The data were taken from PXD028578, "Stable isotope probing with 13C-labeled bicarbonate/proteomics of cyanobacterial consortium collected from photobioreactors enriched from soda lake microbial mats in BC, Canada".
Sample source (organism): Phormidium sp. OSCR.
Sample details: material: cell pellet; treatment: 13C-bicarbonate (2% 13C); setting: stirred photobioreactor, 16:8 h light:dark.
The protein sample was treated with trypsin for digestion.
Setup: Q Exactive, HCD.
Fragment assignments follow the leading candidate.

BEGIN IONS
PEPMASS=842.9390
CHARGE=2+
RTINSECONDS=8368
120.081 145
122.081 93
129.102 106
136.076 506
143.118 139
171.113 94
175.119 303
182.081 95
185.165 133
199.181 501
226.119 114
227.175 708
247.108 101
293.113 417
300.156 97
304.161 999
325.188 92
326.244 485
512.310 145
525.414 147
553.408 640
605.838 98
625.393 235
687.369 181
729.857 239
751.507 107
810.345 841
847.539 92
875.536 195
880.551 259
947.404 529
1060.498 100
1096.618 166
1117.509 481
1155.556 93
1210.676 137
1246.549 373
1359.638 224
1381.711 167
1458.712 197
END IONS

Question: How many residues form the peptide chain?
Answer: 14 residues in total.

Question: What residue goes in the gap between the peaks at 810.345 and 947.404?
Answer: The gap amounts to 137.059; the matching residue is histidine (H) at residue mass 137.059.

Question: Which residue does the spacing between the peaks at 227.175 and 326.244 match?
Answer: gap=99.069; residue=valine (V); residue mass=99.068

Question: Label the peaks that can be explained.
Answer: 175.119 = y1, 304.161 = y2, 810.345 = y6, 947.404 = y7, 1060.498 = y8, 1117.509 = y9, 1246.549 = y10, 1359.638 = y11, 1458.712 = y12, 729.857 = y12++, 227.175 = b2, 326.244 = b3, 625.393 = b6, 875.536 = b8, 1381.711 = b12, 199.181 = a2, 847.539 = a8, 143.118 = internal-GL-CO, 171.113 = internal-GL, 300.156 = internal-IEG, 136.076 = imm Y

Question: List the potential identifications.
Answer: IIVIEGLHPMYDER
Chance of being right: 0.99

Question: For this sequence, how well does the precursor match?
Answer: The mass error is -1.2 ppm, as the calculated m/z is 842.9400.

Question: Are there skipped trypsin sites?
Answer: None present.